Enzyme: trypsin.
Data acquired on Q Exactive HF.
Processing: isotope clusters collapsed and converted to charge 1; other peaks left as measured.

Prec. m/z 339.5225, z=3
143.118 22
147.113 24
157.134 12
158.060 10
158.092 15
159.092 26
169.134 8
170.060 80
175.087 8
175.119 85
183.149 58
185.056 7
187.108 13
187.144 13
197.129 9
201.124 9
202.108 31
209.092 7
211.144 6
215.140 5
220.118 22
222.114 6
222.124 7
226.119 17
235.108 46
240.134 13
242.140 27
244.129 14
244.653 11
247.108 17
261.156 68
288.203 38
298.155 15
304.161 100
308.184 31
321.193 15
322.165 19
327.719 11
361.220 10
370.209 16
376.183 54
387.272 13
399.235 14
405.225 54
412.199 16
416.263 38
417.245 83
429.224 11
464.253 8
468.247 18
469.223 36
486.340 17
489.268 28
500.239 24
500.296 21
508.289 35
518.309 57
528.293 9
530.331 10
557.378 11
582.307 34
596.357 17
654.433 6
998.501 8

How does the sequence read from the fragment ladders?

Precursor m/z 339.5225, charge 3+, neutral mass 1015.546 Da.

In the y series, reading runs from the C-terminus and begins at water plus a proton (19.018):
y1 147.113: +128.095 = K
y2 261.156: +114.043 = N
y3 376.183: +115.027 = D
y4 489.268: +113.085 = L/I
End of the y ladder to MH+: 527.28 = an open gap

b ions read from the N-terminal end; the starting point is a proton (1.007):
b ion 429.224: +428.217 = an open gap
b ion 528.293: +99.069 = V

Putting the steps together: {428.217}VLDNK. This is not a full sequence. Any L could be I.

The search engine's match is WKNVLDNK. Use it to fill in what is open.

WKN weighs 428.217, for the gap of 428.217.
Calculated mass 1015.545 Da; observed 1015.546 Da.

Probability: 0.99
Assignments:
  147.113 y1
  261.156 y2
  376.183 y3
  489.268 y4
  158.092 b2++
  429.224 b3
  528.293 b4
  321.193 b5++
  244.129 y2-NH3
  298.155 b2-NH3
  412.199 b3-NH3
  500.296 a4
  159.092 Imm-W